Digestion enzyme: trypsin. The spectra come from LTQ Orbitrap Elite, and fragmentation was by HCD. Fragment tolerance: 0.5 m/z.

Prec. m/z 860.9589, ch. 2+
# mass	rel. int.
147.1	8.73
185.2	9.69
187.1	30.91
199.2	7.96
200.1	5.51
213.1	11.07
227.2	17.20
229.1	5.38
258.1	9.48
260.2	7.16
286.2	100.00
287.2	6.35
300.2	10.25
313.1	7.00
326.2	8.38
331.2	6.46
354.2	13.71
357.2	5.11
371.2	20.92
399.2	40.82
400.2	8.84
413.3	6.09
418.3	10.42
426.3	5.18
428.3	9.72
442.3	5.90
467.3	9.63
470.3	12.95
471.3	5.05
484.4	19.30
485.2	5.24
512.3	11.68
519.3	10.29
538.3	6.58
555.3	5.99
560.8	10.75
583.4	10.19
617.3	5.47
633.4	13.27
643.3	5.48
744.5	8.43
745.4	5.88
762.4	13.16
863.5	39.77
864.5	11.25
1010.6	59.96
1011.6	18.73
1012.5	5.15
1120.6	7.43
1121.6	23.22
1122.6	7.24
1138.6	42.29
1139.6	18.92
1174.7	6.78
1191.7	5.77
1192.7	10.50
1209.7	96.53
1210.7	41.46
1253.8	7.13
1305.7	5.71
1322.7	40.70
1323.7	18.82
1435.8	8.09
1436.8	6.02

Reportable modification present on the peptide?
No modifications to list.

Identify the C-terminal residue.
K = lysine.

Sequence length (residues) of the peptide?
Residues: 16.

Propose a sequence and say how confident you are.
- GEVLLAQFTENTSAIK | near certain

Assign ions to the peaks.
147.1 y1, 187.1 b2, 258.1 a3, 260.2 y2, 286.2 b3, 313.1 y3-H2O, 331.2 y3, 371.2 a4, 399.2 b4, 418.3 y4, 484.4 a5, 512.3 b5, 519.3 y5, 555.3 a6, 560.8 y10-H2O²⁺, 583.4 b6, 633.4 y6, 744.5 y7-H2O, 762.4 y7, 863.5 y8, 864.5 y8 iso1, 1010.6 y9, 1011.6 y9 iso1, 1120.6 y10-H2O, 1121.6 y10-NH3, 1122.6 y10-NH3 iso1, 1138.6 y10, 1139.6 y10 iso1, 1174.7 a11, 1191.7 y11-H2O, 1209.7 y11, 1210.7 y11 iso1, 1305.7 y12-NH3, 1322.7 y12, 1323.7 y12 iso1, 1435.8 y13, 1436.8 y13 iso1

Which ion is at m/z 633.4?
Identity of m/z 633.4: y6 - the last 6 residues (NTSAIK), charge 1+.

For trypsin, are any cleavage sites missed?
Missed cleavages: none.